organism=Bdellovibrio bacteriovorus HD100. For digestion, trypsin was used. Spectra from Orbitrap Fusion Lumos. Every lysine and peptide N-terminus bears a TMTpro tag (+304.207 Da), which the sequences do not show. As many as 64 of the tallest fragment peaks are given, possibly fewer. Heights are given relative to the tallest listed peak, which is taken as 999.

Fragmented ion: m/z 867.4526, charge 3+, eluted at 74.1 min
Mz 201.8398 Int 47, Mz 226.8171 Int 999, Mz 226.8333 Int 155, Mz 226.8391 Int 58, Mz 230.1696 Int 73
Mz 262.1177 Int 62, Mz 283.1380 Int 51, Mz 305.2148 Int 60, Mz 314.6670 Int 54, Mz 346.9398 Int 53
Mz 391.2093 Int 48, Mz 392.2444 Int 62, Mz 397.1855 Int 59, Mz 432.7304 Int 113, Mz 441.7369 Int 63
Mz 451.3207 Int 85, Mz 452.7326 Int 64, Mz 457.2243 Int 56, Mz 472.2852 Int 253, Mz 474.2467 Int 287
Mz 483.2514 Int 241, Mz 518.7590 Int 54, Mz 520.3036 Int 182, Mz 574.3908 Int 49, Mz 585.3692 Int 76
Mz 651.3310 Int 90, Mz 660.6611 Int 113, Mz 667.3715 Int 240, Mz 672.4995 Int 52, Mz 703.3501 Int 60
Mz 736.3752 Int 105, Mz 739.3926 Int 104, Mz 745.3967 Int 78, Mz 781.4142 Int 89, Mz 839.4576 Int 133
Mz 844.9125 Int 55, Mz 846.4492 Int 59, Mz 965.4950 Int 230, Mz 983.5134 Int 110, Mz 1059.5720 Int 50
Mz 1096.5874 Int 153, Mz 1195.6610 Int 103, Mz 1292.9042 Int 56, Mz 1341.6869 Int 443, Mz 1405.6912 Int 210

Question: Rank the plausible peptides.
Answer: SQFNTTLVPNANYNM[Oxidation]IPLSR
Chance of being right: 99%

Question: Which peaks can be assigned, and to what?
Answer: 283.1380 (int PNA), 305.2148 (tag ion), 392.2444 (b1+), 472.2852 (y4+), 520.3036 (b2+), 585.3692 (y5+), 667.3715 (b3+), 703.3501 (y12++), 781.4142 (b4+), 846.4492 (y7+), 965.4950 (b6-H2O+), 983.5134 (b6+), 1096.5874 (b7+), 1195.6610 (b8+), 1341.6869 (y12-CH4SO+), 1405.6912 (y12+)

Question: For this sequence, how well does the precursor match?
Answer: Theoretical m/z 867.4536; mass error -1.1 ppm.

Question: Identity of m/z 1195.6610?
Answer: m/z 1195.6610, ion b8+, the first 8 residues (SQFNTTLV), charge 1+.

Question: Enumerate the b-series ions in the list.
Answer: b1, b2, b3, b4, b6, b7 and b8.

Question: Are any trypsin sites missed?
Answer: No site was missed.